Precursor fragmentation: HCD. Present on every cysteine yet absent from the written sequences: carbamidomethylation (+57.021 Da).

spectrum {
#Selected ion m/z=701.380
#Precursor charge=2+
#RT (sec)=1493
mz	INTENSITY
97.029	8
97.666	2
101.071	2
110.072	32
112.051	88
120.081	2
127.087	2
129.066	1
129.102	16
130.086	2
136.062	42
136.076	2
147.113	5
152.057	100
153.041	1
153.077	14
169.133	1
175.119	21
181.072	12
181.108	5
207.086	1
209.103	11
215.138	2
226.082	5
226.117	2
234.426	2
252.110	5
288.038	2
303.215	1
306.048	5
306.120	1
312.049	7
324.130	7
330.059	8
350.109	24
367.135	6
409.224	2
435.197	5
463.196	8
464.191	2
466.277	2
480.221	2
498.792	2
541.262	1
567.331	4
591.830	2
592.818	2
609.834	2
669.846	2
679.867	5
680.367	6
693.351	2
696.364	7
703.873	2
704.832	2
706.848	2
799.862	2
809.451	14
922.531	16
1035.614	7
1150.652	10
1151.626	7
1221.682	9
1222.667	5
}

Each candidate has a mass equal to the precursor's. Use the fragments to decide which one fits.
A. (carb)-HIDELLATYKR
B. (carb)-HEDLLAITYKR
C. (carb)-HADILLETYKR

C: (carb)-HADILLETYKR. Count the b and y ions that match: 6 for A, 6 for B and 14 for C.

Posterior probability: 99%
Ion assignments:
110.07 immonium H
136.08 immonium Y
153.08 a1
175.12 y1
181.07 b1
252.11 b2
303.22 y2
367.14 b3
466.28 y3
480.22 b4
541.26 b9-H2O²⁺
567.33 y4
696.36 y5
809.45 y6
922.53 y7
1035.61 y8
1150.65 y9
1221.68 y10